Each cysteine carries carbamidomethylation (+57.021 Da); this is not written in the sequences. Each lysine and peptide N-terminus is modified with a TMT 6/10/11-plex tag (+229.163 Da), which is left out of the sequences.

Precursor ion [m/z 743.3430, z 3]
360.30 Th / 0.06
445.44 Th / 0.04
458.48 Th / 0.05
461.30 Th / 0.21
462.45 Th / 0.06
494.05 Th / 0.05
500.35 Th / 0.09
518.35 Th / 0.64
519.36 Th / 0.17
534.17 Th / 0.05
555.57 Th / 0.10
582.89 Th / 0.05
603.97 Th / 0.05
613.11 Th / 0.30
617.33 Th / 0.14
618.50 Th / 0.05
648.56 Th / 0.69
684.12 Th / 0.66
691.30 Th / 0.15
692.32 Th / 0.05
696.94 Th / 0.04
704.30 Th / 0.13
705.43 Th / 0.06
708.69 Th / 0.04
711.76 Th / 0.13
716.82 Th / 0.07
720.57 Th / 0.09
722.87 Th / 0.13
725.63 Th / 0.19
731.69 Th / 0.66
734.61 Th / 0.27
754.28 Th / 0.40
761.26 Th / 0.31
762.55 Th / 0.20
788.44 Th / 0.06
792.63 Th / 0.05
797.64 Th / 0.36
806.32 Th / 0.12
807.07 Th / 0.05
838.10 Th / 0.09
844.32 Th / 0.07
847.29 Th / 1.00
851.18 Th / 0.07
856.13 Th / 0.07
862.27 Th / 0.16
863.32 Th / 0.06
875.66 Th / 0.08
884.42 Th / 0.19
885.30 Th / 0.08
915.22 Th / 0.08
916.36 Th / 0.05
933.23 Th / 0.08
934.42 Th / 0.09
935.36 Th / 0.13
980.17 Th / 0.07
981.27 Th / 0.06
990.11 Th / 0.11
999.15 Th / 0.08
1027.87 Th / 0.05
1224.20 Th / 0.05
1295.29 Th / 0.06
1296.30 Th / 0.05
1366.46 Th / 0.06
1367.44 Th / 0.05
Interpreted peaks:
y3: 360.30
y4: 461.30
y5: 518.35
y6: 617.33
y7: 704.30
y8: 761.26
y9: 862.27
y10: 933.23
b4: 691.30
b9: 1295.29
b9(2+): 648.56
b10: 1366.46
b10(2+): 684.12
b11(2+): 734.61
b12(2+): 762.55
b13(2+): 806.32
b15(2+): 884.42
b16(2+): 935.36
b17(2+): 999.15
b13-H2O(2+): 797.64
b17-H2O(2+): 990.11
a3 or y5-H2O: 500.35
y4 13C: 462.45
y5 13C: 519.36
y6 13C: 618.50
b4 13C: 692.32
y7 13C: 705.43
y9 13C: 863.32
b9 13C: 1296.30
b10 13C: 1367.44
Sequences that fit:
1) SPNYCEEDAATGSVGTQGR - almost certain, 99%
Mods: only the fixed ones; Calculated mass: 2227.0014 Da; Error: +2.6 ppm; Share of listed intensity explained: 55%; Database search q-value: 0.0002; Protein: Protein Wnt-7b (WNT7B, P56706); Position in protein: 274-292; Species: Homo sapiens; Measured neutral mass: 2227.007 Da; Order not fixed by the main ion series: S1-Y4, C5-A9, G18-R19

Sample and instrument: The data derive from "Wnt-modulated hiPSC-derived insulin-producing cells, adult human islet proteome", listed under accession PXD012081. The material is from Homo sapiens. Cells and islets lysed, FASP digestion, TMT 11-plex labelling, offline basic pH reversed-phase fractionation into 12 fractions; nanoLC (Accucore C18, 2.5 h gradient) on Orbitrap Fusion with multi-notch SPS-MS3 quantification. Cleavage enzyme: trypsin. Precursors were fragmented using CID; instrument: Orbitrap Fusion. The fragment scans are low resolution (about ±0.5 m/z).